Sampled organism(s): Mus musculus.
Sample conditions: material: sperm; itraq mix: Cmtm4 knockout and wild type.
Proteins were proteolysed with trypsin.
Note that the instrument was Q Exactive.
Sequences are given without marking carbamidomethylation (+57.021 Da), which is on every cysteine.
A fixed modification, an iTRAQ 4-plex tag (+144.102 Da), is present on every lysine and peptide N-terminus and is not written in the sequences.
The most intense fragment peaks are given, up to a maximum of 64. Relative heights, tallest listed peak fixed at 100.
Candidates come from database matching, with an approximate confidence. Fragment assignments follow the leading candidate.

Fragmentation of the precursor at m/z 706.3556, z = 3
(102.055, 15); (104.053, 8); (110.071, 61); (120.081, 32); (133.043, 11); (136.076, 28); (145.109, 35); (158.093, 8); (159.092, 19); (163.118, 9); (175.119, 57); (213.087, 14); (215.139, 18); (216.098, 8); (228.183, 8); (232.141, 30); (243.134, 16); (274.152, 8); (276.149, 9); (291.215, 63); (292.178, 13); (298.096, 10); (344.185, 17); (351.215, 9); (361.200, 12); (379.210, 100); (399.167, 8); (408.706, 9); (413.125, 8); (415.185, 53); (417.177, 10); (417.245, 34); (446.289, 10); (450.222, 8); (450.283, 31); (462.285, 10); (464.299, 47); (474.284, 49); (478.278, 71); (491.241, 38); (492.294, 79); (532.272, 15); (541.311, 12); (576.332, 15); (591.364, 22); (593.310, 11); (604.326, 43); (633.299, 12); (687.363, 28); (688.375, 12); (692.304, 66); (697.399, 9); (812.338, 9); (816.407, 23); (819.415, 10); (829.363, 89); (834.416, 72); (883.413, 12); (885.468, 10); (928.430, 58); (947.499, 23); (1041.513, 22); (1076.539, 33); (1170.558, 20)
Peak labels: [(102.055, "imm E"), (104.053, "imm M"), (110.071, "imm H"), (133.043, "imm C(cam)"), (145.109, "cleaved tag"), (158.093, "y1-NH3"), (175.119, "y1"), (215.139, "internal LT"), (216.098, "internal TN"), (243.134, "internal EL"), (276.149, "b1"), (298.096, "internal HC"), (413.125, "internal HCD"), (415.185, "y6²⁺"), (417.245, "y3"), (491.241, "b3"), (532.272, "y4"), (576.332, "a4"), (604.326, "b4"), (687.363, "b5-H2O"), (692.304, "y5"), (812.338, "y6-NH3"), (816.407, "b6-H2O"), (829.363, "y6"), (834.416, "b6"), (928.430, "y7"), (947.499, "b7"), (1041.513, "y8"), (1076.539, "b8"), (1170.558, "y9")]
Best match: MTNLTELELVHCDLER
Posterior probability: 0.99
Formula: C86[13C]3H149N24[15N]O30S2
Theoretical neutral mass: 2116.0415 Da
Error: +1.7 ppm
Explained intensity: 53%
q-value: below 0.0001
Species: Mus musculus
Measured neutral mass: 2116.045 Da